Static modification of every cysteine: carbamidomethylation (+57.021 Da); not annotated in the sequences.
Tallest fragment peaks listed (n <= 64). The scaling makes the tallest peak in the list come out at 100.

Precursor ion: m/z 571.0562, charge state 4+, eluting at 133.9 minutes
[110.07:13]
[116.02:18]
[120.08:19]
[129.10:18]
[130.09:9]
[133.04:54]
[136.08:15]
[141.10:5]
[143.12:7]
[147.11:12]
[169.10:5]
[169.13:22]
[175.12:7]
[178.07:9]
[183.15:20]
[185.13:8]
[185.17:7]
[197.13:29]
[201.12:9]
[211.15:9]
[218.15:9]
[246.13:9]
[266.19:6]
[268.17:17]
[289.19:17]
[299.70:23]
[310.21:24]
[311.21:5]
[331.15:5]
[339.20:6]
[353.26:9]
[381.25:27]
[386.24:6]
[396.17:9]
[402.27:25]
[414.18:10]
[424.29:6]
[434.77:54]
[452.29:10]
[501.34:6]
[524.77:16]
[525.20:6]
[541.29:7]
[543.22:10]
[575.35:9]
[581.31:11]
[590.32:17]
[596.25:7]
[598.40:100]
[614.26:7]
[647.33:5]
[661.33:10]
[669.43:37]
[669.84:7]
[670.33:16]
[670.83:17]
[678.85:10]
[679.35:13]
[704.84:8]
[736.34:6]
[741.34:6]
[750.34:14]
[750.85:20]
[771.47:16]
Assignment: EFHQ(+0.98)AGKPIGLCCIAPVLAAK (confidence 99%)
Mods: deamidation on Q4
Molecular formula: C102H165N27O28S2
Precursor mass error: +8.7 ppm
Share of listed intensity explained: 74%
Protein match: Glutamine amidotransferase-like class 1 domain-containing protein 3, mitochondrial (GATD3, P0DPI2)
Species: Homo sapiens
Measured neutral mass: 2280.196 Da
Marked peaks:
y6	598.40
immonium C(cam)	133.04
y7	669.43
int PV	197.13
int PIGL	381.25
y4	402.27
int PVL	310.21
y6++	299.70
int PV-CO	169.13
b13++ M+1	750.85
int PI-CO	183.15
immonium F	120.08
y1-H2O	129.10
y3	289.19
b12++ M+1	670.83
int PIG	268.17
b11++	590.32
b12++	670.33
b10-H2O++	524.77
b13++	750.34
immonium H	110.07
y1	147.11
b11-H2O++	581.31
b12-H2O++	661.33
b3	414.18
b4	543.22
int PVLAA	452.29
b3-H2O	396.17
int PI	211.15
y2	218.15
y1-NH3	130.09
y2-NH3	201.12
int IA	185.13
b5	614.26
int PIGLC	541.29
b5-H2O	596.25
b13-H2O++	741.34
y5	501.34
int GLC	331.15
int AP	169.10
int AP-CO	141.10

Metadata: The sample comes from Homo sapiens. Proteins were subjected to digestion with trypsin. Note that fragmentation was by HCD.